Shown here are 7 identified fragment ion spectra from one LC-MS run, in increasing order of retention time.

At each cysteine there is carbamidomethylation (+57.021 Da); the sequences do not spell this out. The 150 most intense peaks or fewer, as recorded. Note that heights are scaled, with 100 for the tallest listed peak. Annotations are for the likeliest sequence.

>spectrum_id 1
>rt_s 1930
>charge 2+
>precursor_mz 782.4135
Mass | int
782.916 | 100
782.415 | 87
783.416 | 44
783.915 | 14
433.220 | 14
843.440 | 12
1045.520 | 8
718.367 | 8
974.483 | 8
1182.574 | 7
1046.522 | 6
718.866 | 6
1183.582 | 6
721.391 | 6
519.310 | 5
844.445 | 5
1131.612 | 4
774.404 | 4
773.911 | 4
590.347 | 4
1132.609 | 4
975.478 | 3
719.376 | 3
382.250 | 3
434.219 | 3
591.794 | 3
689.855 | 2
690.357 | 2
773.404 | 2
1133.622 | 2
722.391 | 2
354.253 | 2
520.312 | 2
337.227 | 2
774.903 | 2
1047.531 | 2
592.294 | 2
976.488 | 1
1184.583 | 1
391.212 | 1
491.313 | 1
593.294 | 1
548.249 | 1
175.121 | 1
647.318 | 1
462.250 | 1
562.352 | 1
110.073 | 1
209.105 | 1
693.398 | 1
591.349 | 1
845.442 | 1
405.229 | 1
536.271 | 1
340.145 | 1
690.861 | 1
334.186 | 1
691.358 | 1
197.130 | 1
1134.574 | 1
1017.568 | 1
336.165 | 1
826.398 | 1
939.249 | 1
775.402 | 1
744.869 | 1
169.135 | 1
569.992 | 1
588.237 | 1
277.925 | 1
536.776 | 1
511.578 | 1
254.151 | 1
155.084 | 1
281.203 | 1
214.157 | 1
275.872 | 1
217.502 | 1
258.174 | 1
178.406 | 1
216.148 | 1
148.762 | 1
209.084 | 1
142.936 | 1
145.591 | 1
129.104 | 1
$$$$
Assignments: 175.121 y(1) | 433.220 y(4) | 548.249 y(5) | 647.318 y(6) | 843.440 y(8) | 974.483 y(9) | 1045.520 y(10) | 1182.574 y(11) | 591.794 y(11)(2+) | 689.855 y(13)(2+) | 718.367 y(14)(2+) | 382.250 b(4) | 519.310 b(5) | 590.347 b(6) | 721.391 b(7) | 1131.612 b(11) | 354.253 a(4) | 491.313 a(5) | 562.352 a(6) | 693.398 a(7) | 773.404 parent-H2O(2+) | 782.415 parent(2+) | 155.084 internal-GP | 169.135 internal-PV-CO | 197.130 internal-PV | 209.105 internal-HA | 254.151 internal-GPV | 340.145 internal-HAM | 391.212 internal-GPVH | 405.229 internal-PVHA | 536.271 internal-PVHAM | 110.073 H immonium | 434.219 y(4) isotope | 520.312 b(5) isotope | 591.349 b(6) isotope | 592.294 y(11)(2+) isotope | 690.357 y(13)(2+) isotope | 690.861 y(13)(2+) 2nd isotope | 691.358 y(13)(2+) 3rd isotope | 718.866 y(14)(2+) isotope | 722.391 b(7) isotope | 782.916 parent(2+) isotope | 783.416 parent(2+) 2nd isotope | 783.915 parent(2+) 3rd isotope | 844.445 y(8) isotope | 845.442 y(8) 2nd isotope | 1046.522 y(10) isotope | 1047.531 y(10) 2nd isotope | 1132.609 b(11) isotope | 1183.582 y(11) isotope | 1184.583 y(11) 2nd isotope
Proposed sequence: KGPVHAMPVVDSGNR
Conf.: 99%

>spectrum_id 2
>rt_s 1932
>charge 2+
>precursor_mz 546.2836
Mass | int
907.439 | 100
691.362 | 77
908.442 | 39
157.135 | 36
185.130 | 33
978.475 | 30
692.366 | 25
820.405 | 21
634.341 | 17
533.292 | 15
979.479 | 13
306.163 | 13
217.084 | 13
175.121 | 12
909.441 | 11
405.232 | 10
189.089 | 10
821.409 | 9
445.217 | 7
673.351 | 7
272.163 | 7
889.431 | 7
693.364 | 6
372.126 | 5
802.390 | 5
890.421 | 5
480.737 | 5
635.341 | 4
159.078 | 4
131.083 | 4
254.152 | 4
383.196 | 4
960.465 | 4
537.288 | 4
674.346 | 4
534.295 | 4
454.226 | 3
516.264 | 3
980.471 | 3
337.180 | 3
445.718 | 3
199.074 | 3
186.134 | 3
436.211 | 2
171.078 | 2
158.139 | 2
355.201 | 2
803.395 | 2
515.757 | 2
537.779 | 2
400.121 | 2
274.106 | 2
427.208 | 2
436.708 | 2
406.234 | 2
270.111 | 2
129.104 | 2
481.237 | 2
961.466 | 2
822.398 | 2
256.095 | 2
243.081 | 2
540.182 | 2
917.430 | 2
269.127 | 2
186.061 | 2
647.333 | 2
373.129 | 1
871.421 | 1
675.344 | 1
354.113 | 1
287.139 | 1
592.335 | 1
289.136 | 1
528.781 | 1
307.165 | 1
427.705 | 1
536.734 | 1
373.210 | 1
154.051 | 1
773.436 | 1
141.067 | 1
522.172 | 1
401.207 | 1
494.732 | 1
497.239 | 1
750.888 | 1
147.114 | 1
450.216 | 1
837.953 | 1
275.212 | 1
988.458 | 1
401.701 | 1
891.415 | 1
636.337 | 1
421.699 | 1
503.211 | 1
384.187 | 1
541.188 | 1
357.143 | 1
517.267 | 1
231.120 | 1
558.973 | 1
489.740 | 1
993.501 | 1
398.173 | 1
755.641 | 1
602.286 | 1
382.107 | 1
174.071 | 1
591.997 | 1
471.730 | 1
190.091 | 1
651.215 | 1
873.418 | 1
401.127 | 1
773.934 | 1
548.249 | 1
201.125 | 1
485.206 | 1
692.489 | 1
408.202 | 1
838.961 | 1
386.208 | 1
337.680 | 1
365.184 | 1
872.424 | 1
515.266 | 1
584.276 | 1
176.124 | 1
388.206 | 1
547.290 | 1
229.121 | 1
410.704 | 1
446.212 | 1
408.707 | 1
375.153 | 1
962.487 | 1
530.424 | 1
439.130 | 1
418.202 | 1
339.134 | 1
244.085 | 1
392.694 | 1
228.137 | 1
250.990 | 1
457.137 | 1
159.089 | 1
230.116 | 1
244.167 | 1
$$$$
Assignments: 175.121 y(1) | 306.163 y(2) | 405.232 y(3) | 533.292 y(4) | 634.341 y(5) | 691.362 y(6) | 820.405 y(7) | 410.704 y(7)(2+) | 907.439 y(8) | 454.226 y(8)(2+) | 978.475 y(9) | 489.740 y(9)(2+) | 185.130 b(2) | 272.163 b(3) | 401.207 b(4) | 289.136 y(2)-NH3 | 388.206 y(3)-NH3 | 516.264 y(4)-NH3 | 673.351 y(6)-H2O | 337.180 y(6)-H2O(2+) | 802.390 y(7)-H2O | 401.701 y(7)-H2O(2+) | 889.431 y(8)-H2O | 890.421 y(8)-NH3 | 445.217 y(8)-H2O(2+) | 960.465 y(9)-H2O | 480.737 y(9)-H2O(2+) | 254.152 b(3)-H2O | 383.196 b(4)-H2O | 157.135 a(2) | 244.167 a(3) | 373.210 a(4) | 131.083 internal-AS-CO | 141.067 internal-AS-H2O | 159.078 internal-AS | 189.089 internal-SE-CO | 199.074 internal-SE-H2O | 217.084 internal-SE | 228.137 internal-QV | 230.116 internal-TQ | 231.120 internal-VM | 256.095 internal-SEG-H2O | 269.127 internal-GTQ-H2O | 274.106 internal-SEG | 287.139 internal-GTQ | 375.153 internal-SEGT | 386.208 internal-GTQV | 158.139 a(2) isotope | 176.124 y(1) isotope | 186.134 b(2) isotope | 190.091 internal-SE-CO isotope | 307.165 y(2) isotope | 337.680 y(6)-H2O(2+) isotope | 406.234 y(3) isotope | 445.718 y(8)-H2O(2+) isotope | 481.237 y(9)-H2O(2+) isotope | 517.267 y(4)-NH3 isotope | 534.295 y(4) isotope | 635.341 y(5) isotope | 692.366 y(6) isotope | 693.364 y(6) 2nd isotope | 803.395 y(7)-H2O isotope | 821.409 y(7) isotope | 908.442 y(8) isotope | 909.441 y(8) 2nd isotope | 961.466 y(9)-H2O isotope | 979.479 y(9) isotope
Proposed sequence: LASEGTQVMR
Conf.: 99%

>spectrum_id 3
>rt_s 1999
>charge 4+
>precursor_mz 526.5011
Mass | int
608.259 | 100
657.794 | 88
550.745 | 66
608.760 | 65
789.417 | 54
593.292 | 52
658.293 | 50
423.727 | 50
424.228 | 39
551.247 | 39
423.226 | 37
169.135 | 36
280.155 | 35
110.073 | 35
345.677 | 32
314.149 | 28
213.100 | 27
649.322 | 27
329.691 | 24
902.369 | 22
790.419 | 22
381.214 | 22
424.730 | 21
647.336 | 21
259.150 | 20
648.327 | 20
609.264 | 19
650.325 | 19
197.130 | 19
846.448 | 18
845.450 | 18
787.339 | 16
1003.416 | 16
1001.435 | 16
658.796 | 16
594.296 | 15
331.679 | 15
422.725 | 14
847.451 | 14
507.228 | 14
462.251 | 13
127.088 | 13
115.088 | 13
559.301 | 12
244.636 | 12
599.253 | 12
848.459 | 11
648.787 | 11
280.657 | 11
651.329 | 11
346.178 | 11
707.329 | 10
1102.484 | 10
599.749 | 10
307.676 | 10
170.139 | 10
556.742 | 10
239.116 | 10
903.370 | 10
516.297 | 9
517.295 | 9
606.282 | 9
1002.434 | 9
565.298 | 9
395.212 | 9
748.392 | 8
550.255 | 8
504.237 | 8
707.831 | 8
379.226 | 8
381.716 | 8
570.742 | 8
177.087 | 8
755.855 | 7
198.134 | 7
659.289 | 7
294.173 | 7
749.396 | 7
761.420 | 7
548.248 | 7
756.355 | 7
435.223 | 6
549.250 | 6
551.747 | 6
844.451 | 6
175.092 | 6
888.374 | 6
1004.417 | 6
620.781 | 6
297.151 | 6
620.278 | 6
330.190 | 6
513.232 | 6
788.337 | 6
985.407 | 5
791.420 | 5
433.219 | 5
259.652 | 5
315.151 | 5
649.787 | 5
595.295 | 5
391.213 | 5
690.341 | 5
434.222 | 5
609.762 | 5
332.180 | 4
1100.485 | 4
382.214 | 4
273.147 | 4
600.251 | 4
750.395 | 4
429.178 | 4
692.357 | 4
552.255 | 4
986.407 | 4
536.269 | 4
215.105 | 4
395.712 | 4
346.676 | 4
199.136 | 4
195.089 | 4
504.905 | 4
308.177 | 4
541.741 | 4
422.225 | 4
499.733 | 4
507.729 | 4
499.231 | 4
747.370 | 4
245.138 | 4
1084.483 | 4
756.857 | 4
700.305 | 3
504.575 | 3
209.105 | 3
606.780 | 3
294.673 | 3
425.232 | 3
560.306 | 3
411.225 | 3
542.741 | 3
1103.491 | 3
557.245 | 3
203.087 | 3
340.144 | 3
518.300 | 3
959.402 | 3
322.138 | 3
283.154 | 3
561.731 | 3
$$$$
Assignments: 213.100 y(2) | 314.149 y(3) | 429.178 y(4) | 507.228 y(9)(2+) | 1100.485 y(10) | 550.745 y(10)(2+) | 608.259 y(11)(2+) | 657.794 y(12)(2+) | 707.329 y(13)(2+) | 755.855 y(14)(2+) | 504.237 y(14)(3+) | 391.213 b(4) | 462.251 b(5) | 593.292 b(6) | 297.151 b(6)(2+) | 690.341 b(7) | 345.677 b(7)(2+) | 789.417 b(8) | 395.212 b(8)(2+) | 195.089 y(2)-H2O | 541.741 y(10)-H2O(2+) | 599.253 y(11)-H2O(2+) | 648.787 y(12)-H2O(2+) | 127.088 a(2) | 565.298 a(6) | 761.420 a(8) | 169.135 internal-PV-CO | 175.092 internal-AM-CO | 197.130 internal-PV | 203.087 internal-AM | 209.105 internal-HA | 215.105 internal-VD | 239.116 internal-TH | 308.177 internal-VHA | 411.225 internal-PVVD | 536.269 internal-PVHAM | 110.073 H immonium | 170.139 internal-PV-CO isotope | 315.151 y(3) isotope | 346.178 b(7)(2+) isotope | 346.676 b(7)(2+) 2nd isotope | 395.712 b(8)(2+) isotope | 504.575 y(14)(3+) isotope | 504.905 y(14)(3+) 2nd isotope | 507.729 y(9)(2+) isotope | 551.247 y(10)(2+) isotope | 551.747 y(10)(2+) 2nd isotope | 594.296 b(6) isotope | 595.295 b(6) 2nd isotope | 599.749 y(11)-H2O(2+) isotope | 600.251 y(11)-H2O(2+) 2nd isotope | 608.760 y(11)(2+) isotope | 609.264 y(11)(2+) 2nd isotope | 609.762 y(11)(2+) 3rd isotope | 658.293 y(12)(2+) isotope | 658.796 y(12)(2+) 2nd isotope | 707.831 y(13)(2+) isotope | 756.355 y(14)(2+) isotope | 756.857 y(14)(2+) 2nd isotope | 790.419 b(8) isotope | 791.420 b(8) 2nd isotope
Proposed sequence: GPVHAMPVVDSGNRQEDTHG
Conf.: 99%

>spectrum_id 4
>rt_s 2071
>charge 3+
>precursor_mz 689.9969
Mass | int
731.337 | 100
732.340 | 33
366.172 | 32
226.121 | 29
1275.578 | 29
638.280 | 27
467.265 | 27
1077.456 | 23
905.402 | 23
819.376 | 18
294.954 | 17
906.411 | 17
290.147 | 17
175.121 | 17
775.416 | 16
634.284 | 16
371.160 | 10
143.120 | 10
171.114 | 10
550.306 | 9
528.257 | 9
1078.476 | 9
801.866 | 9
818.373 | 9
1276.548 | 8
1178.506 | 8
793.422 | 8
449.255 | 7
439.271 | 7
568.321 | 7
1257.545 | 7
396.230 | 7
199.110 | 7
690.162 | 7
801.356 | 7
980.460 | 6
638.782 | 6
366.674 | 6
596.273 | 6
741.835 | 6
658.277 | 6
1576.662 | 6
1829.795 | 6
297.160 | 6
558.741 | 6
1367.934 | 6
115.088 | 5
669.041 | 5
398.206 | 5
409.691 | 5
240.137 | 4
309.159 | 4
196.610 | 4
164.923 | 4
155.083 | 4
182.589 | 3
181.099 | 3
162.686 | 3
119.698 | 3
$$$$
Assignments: 175.121 y(1) | 290.147 y(2) | 634.284 y(5) | 731.337 y(6) | 366.172 y(6)(2+) | 818.373 y(7) | 409.691 y(7)(2+) | 905.402 y(8) | 1077.456 y(10) | 1178.506 y(11) | 638.280 y(12)(2+) | 801.356 y(15)(2+) | 171.114 b(2) | 396.230 b(5) | 467.265 b(6) | 568.321 b(7) | 793.422 b(9) | 1257.545 y(12)-H2O | 741.835 y(14)-H2O(2+) | 449.255 b(6)-H2O | 550.306 b(7)-H2O | 775.416 b(9)-H2O | 143.120 a(2) | 439.271 a(6) | 155.083 internal-GP | 181.099 internal-TP-H2O | 199.110 internal-TP | 226.121 internal-PQ | 240.137 internal-PAA | 297.160 internal-GPAA | 371.160 internal-PTGN[+0.9840] | 398.206 internal-ATPQ | 596.273 internal-PQPTGN[+0.9840] | 366.674 y(6)(2+) isotope | 638.782 y(12)(2+) isotope | 732.340 y(6) isotope | 906.411 y(8) isotope
Proposed sequence: GIGPAATPQPTGN[+0.9840]SSPTQDDR
Conf.: 99%

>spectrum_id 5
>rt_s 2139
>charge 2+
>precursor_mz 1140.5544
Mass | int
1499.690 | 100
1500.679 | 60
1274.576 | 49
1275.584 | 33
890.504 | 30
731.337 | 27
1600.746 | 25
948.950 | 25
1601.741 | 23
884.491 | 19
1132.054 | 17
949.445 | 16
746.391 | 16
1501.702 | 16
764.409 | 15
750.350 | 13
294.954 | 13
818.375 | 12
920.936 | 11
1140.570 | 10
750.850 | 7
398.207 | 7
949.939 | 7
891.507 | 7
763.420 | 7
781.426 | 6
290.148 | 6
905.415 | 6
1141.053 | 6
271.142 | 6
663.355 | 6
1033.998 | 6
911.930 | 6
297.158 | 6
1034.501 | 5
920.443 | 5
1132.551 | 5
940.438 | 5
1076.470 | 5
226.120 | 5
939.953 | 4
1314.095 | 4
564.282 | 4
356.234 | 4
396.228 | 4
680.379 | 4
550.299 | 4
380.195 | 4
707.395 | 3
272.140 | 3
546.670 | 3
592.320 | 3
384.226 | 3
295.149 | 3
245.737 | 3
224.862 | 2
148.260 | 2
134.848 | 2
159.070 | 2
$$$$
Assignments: 290.148 y(2) | 731.337 y(6) | 818.375 y(7) | 905.415 y(8) | 1076.470 y(10) | 1274.576 y(12) | 1499.690 y(14) | 750.350 y(14)(2+) | 1600.746 y(15) | 920.443 y(18)(2+) | 948.950 y(19)(2+) | 1033.998 y(21)(2+) | 271.142 b(3) | 384.226 b(4) | 680.379 b(8) | 781.426 b(9) | 272.140 y(2)-H2O | 911.930 y(18)-NH3(2+) | 939.953 y(19)-H2O(2+) | 940.438 y(19)-NH3(2+) | 592.320 b(7)-NH3 | 663.355 b(8)-NH3 | 763.420 b(9)-H2O | 764.409 b(9)-NH3 | 356.234 a(4) | 1132.054 parent-NH3(2+) | 226.120 internal-PQ | 297.158 internal-GPAA | 398.207 internal-ATPQ | 750.850 y(14)(2+) isotope | 949.445 y(19)(2+) isotope | 949.939 y(19)(2+) 2nd isotope | 1034.501 y(21)(2+) isotope | 1132.551 parent-NH3(2+) isotope | 1275.584 y(12) isotope | 1601.741 y(15) isotope
Proposed sequence: VNGIGPAATPQPTGNSSPTQDDR
Conf.: 99%

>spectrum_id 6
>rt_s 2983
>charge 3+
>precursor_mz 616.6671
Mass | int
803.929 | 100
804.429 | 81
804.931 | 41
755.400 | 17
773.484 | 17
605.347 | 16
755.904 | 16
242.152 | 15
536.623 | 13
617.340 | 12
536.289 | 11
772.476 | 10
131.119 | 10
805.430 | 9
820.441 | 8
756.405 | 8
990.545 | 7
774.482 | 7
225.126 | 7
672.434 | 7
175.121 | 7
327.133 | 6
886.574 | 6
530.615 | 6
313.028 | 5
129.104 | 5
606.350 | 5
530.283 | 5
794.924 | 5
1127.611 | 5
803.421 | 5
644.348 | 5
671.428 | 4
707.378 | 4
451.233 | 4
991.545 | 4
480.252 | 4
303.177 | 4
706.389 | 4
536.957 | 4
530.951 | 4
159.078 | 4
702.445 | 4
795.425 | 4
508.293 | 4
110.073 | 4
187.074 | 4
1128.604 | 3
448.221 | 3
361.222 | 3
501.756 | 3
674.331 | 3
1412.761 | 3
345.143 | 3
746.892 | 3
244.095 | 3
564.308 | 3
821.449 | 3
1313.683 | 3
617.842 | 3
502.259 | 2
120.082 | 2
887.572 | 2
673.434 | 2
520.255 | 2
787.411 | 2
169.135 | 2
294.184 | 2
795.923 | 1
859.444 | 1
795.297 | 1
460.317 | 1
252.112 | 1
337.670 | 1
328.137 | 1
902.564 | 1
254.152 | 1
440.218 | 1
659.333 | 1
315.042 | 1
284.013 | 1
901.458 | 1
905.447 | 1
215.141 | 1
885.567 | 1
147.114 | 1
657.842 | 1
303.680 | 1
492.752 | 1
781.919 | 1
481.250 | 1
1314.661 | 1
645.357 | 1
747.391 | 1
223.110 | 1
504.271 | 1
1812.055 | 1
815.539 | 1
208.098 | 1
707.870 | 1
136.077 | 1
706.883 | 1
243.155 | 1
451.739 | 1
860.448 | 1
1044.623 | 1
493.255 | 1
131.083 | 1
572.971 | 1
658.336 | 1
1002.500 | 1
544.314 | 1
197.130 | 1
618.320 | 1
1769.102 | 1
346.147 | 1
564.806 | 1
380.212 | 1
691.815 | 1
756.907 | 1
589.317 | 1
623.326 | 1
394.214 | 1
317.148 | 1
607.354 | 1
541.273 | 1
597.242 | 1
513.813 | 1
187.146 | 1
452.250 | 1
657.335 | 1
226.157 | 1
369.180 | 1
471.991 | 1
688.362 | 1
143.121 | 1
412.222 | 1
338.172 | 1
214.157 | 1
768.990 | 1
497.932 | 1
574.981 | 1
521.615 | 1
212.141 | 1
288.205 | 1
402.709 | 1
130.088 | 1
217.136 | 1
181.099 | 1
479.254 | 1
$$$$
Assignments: 175.121 y(1) | 361.222 y(3) | 508.293 y(4) | 605.347 y(5) | 303.177 y(5)(2+) | 706.389 y(6) | 820.441 y(7) | 990.545 y(9) | 1127.611 y(10) | 564.308 y(10)(2+) | 1313.683 y(12) | 657.335 y(12)(2+) | 755.400 y(14)(2+) | 803.929 y(15)(2+) | 536.289 y(15)(3+) | 242.152 b(2) | 803.421 y(7)-NH3 | 746.892 y(14)-NH3(2+) | 794.924 y(15)-H2O(2+) | 859.444 y(16)-NH3(2+) | 225.126 b(2)-NH3 | 214.157 a(2) | 159.078 internal-GE-CO | 169.135 internal-PV-CO | 187.074 internal-GE | 197.130 internal-PV | 254.152 internal-PVG | 294.184 internal-PPV | 480.252 internal-PPVGE | 520.255 internal-PVGEH | 110.073 H immonium | 120.082 F immonium | 243.155 b(2) isotope | 303.680 y(5)(2+) isotope | 536.623 y(15)(3+) isotope | 536.957 y(15)(3+) 2nd isotope | 564.806 y(10)(2+) isotope | 606.350 y(5) isotope | 607.354 y(5) 2nd isotope | 657.842 y(12)(2+) isotope | 747.391 y(14)-NH3(2+) isotope | 755.904 y(14)(2+) isotope | 756.405 y(14)(2+) 2nd isotope | 756.907 y(14)(2+) 3rd isotope | 795.425 y(15)-H2O(2+) isotope | 795.923 y(15)-H2O(2+) 2nd isotope | 804.429 y(15)(2+) isotope | 804.931 y(15)(2+) 2nd isotope | 805.430 y(15)(2+) 3rd isotope | 821.449 y(7) isotope | 991.545 y(9) isotope
Proposed sequence: IQPPVGEHGLNTPFSVR
Conf.: 99%

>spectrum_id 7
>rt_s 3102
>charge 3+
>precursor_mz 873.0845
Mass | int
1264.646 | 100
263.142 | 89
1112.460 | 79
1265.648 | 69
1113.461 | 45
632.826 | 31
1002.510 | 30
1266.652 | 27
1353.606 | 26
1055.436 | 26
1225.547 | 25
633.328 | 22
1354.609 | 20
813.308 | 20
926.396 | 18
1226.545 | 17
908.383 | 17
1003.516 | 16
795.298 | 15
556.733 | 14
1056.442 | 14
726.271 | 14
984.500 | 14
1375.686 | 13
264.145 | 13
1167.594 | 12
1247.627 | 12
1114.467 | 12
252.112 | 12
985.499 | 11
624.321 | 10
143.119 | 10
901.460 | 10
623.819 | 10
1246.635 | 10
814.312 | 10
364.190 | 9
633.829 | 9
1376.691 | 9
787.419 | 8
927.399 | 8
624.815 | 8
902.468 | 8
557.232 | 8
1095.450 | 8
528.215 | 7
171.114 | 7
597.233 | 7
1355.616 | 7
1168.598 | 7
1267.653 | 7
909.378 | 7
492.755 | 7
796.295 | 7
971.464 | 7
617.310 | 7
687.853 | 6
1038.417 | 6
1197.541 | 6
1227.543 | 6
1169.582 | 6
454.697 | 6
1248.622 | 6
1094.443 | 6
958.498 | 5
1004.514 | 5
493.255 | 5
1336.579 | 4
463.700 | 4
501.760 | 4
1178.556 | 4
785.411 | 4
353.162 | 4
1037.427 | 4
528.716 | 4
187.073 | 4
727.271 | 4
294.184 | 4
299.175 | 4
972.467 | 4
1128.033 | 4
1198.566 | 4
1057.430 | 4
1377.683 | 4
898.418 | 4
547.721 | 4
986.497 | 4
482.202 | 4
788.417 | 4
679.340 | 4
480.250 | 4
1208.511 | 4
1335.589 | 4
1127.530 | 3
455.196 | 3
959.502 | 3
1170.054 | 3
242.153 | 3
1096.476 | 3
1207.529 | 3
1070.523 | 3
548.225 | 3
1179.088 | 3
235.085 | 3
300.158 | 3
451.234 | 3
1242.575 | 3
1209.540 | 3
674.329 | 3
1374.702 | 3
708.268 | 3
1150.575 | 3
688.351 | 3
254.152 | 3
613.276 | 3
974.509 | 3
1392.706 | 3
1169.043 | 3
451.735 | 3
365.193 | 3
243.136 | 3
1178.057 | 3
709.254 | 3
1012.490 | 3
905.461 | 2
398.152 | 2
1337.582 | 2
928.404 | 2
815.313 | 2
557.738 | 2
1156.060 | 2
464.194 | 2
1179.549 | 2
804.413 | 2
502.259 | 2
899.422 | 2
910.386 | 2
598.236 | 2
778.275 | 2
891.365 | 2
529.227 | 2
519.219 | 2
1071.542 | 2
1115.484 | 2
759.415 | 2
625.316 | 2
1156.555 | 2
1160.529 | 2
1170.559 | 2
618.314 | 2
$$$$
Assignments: 263.142 y(2) | 364.190 y(3) | 971.464 y(9) | 1167.594 y(11) | 1264.646 y(12) | 632.826 y(12)(2+) | 1392.706 y(13) | 252.112 b(2) | 353.162 b(3) | 482.202 b(4) | 597.233 b(5) | 726.271 b(6) | 813.308 b(7) | 926.396 b(8) | 463.700 b(8)(2+) | 1055.436 b(9) | 1112.460 b(10) | 556.733 b(10)(2+) | 1225.547 b(11) | 613.276 b(11)(2+) | 1353.606 b(12) | 1127.530 b(21)(2+) | 1178.057 b(22)(2+) | 1246.635 y(12)-H2O | 1247.627 y(12)-NH3 | 623.819 y(12)-H2O(2+) | 1374.702 y(13)-H2O | 1375.686 y(13)-NH3 | 687.853 y(13)-H2O(2+) | 235.085 b(2)-NH3 | 464.194 b(4)-H2O | 708.268 b(6)-H2O | 709.254 b(6)-NH3 | 795.298 b(7)-H2O | 398.152 b(7)-H2O(2+) | 908.383 b(8)-H2O | 454.697 b(8)-H2O(2+) | 1037.427 b(9)-H2O | 1038.417 b(9)-NH3 | 519.219 b(9)-H2O(2+) | 1094.443 b(10)-H2O | 1207.529 b(11)-H2O | 1208.511 b(11)-NH3 | 1335.589 b(12)-H2O | 1336.579 b(12)-NH3 | 1169.043 b(22)-H2O(2+) | 143.119 internal-GI-CO | 171.114 internal-GI | 187.073 internal-EG | 242.153 internal-IQ | 243.136 internal-LE | 254.152 internal-PVG | 294.184 internal-PPV | 299.175 internal-GIQ | 300.158 internal-LEG | 480.250 internal-PPVGE | 617.310 internal-PPVGEH | 264.145 y(2) isotope | 365.193 y(3) isotope | 455.196 b(8)-H2O(2+) isotope | 557.232 b(10)(2+) isotope | 557.738 b(10)(2+) 2nd isotope | 598.236 b(5) isotope | 618.314 internal-PPVGEH isotope | 624.321 y(12)-H2O(2+) isotope | 633.328 y(12)(2+) isotope | 633.829 y(12)(2+) 2nd isotope | 688.351 y(13)-H2O(2+) isotope | 727.271 b(6) isotope | 796.295 b(7)-H2O isotope | 814.312 b(7) isotope | 815.313 b(7) 2nd isotope | 927.399 b(8) isotope | 928.404 b(8) 2nd isotope | 972.467 y(9) isotope | 1056.442 b(9) isotope | 1113.461 b(10) isotope | 1114.467 b(10) 2nd isotope | 1128.033 b(21)(2+) isotope | 1168.598 y(11) isotope | 1178.556 b(22)(2+) isotope | 1226.545 b(11) isotope | 1227.543 b(11) 2nd isotope | 1248.622 y(12)-NH3 isotope | 1265.648 y(12) isotope | 1266.652 y(12) 2nd isotope | 1267.653 y(12) 3rd isotope | 1337.582 b(12)-NH3 isotope | 1354.609 b(12) isotope | 1355.616 b(12) 2nd isotope | 1376.691 y(13)-NH3 isotope | 1377.683 y(13)-NH3 2nd isotope
Proposed sequence: NHTEDESLEGIQPPVGEHGLNTPF
Conf.: 99%

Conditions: Organism of origin: Homo sapiens. Method used for fragmentation: HCD.